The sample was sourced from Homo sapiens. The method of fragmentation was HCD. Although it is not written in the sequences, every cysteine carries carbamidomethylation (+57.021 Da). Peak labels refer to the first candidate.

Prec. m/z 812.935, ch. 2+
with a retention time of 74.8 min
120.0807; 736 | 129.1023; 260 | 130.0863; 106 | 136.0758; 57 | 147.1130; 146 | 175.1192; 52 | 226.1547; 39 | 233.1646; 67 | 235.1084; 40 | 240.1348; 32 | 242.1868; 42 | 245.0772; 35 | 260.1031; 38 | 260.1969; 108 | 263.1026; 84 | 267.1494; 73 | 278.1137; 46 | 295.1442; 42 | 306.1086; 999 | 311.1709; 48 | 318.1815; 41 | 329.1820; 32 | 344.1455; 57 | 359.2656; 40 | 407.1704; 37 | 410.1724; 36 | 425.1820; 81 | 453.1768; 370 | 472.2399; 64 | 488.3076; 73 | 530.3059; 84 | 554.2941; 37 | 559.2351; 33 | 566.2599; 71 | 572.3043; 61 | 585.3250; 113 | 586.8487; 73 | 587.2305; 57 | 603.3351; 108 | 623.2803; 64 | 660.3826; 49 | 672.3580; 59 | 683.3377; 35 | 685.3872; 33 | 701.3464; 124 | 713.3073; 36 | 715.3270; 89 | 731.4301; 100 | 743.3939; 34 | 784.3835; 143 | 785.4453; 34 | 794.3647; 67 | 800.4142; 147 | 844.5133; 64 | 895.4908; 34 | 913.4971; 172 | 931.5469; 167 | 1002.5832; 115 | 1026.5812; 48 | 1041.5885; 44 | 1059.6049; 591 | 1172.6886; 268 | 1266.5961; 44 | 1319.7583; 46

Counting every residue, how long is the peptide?
Peptide length = 14 residues.

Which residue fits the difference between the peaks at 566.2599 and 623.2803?
Difference 57.0204, in line with glycine (G) (residue mass 57.0215).

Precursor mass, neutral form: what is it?
A neutral mass of 1623.855 Da follows from (m/z − 1.00728) × 2.

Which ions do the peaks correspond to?
F immonium (120.0807), y1-H2O (129.1023), y1-NH3 (130.0863), y1 (147.1130), y2-H2O (242.1868), int(DE) (245.0772), y2 (260.1969), int(FF-CO) (267.1494), a2 (278.1137), int(FF) (295.1442), b2 (306.1086), int(FLG) (318.1815), int(LGAS) (329.1820), int(DEV) (344.1455), y3 (359.2656), a3 (425.1820), b3 (453.1768), int(KDEV) (472.2399), y4 (488.3076), y10++ (530.3059), b4 (566.2599), y5-H2O (585.3250), y11++ (586.8487), y5 (603.3351), b5 (623.2803), y12++ (660.3826), b12++ (683.3377), y6 (731.4301), y7 (844.5133), y8 (931.5469), y9 (1002.5832), y10-H2O (1041.5885), y10 (1059.6049), y11 (1172.6886), b11 (1266.5961), y12 (1319.7583)

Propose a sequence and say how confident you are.
1. [Carbamyl]-DFFLGASLKDEVLK (prob. 0.99)

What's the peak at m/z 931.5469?
The peak at m/z 931.5469 belongs to y8, i.e. the last 8 residues (SLKDEVLK), charge 1+.

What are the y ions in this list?
y1, y2, y3, y4, y5, y6, y7, y8, y9, y10, y11 and y12.